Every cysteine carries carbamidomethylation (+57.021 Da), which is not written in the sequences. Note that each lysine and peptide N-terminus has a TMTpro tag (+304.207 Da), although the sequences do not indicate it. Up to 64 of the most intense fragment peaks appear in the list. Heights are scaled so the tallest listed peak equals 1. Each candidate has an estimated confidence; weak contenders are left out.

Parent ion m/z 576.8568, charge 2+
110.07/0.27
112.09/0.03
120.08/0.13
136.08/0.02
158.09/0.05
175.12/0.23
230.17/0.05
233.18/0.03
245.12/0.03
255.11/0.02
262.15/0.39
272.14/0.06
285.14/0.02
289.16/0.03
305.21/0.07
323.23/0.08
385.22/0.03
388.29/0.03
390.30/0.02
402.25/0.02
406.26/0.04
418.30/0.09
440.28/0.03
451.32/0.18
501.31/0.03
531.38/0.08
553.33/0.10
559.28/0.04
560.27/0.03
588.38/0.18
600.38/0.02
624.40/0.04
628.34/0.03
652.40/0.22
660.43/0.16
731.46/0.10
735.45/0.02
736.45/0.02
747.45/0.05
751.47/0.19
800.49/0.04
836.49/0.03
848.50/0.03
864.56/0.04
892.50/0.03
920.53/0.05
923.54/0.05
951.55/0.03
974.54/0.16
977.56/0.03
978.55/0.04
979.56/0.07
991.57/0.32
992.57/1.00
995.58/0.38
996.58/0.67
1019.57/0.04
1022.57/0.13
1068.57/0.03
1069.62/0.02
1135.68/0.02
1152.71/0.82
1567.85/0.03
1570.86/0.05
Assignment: TFVVLNR
Confidence in the match: almost certain, 99%
Next best: -
Modified residues: only the fixed ones
Monoisotopic mass: 1151.6987 Da
Bond coverage: 6 of 6
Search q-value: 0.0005
Residues the ladder does not order: none
Assignments:
* 1152.71 = p+
* 175.12 = y1+
* 652.40 = b3+
* 751.47 = b4+
* 120.08 = Imm-F
* 553.33 = b2+
* 305.21 = tag ion
* 272.14 = y2-NH3+
* 747.45 = y6+
* 158.09 = y1-NH3+
* 864.56 = b5+
* 406.26 = b1+
* 624.40 = a3+
* 385.22 = y3-NH3+
* 501.31 = y4+
* 112.09 = Imm-R-NH3
* 289.16 = y2+
* 402.25 = y3+
* 600.38 = y5+

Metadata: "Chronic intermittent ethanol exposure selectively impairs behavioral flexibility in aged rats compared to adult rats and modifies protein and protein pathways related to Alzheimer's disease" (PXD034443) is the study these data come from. Derived from Rattus norvegicus. Recorded for this sample: material: hippocampus; time: aged (70 weeks old at start); tmt mix: ethanol gavage and water gavage rats; fraction: 14. Digest: trypsin. The experiment used Q Exactive HF as its mass spectrometer.